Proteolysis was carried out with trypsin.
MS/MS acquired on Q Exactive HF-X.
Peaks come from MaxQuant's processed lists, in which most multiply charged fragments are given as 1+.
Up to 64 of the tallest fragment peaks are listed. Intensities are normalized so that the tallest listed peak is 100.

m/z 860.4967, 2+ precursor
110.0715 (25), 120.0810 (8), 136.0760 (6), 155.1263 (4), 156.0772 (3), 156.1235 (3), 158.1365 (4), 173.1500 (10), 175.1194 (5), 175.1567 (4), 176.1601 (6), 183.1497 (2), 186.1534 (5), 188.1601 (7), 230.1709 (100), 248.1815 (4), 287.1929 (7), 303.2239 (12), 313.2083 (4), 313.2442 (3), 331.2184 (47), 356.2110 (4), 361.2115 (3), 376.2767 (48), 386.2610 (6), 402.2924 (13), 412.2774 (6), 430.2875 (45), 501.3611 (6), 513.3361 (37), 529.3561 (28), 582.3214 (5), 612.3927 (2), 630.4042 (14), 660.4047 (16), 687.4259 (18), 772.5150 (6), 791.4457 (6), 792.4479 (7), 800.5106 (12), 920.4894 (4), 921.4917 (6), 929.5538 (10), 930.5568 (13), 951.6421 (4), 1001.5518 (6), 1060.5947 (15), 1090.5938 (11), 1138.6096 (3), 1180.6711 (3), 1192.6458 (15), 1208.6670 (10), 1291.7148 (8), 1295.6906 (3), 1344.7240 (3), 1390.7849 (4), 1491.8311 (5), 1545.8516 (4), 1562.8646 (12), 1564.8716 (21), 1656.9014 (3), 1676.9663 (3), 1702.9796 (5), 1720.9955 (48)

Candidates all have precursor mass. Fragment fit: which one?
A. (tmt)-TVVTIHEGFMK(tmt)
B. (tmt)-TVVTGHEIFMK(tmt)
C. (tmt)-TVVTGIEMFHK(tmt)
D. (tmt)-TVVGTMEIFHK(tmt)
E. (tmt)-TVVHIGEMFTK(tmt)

C; (tmt)-TVVTGIEMFHK(tmt). b and y ions that find a matching peak: 7 for A, 8 for B, 15 for C, 9 for D and 5 for E.

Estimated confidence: 0.99
Peak annotations:
110.0715  Imm-H
120.0810  Imm-F
230.1709  cleaved tag
303.2239  a1
331.2184  b1
376.2767  y1
402.2924  a2
412.2774  b2-H2O
430.2875  b2
501.3611  a3
513.3361  y2
529.3561  b3
612.3927  b4-H2O
630.4042  b4
660.4047  y3
687.4259  b5
772.5150  a6
791.4457  y4
800.5106  b6
920.4894  y5
929.5538  b7
1060.5947  b8
1090.5938  y7
1344.7240  b10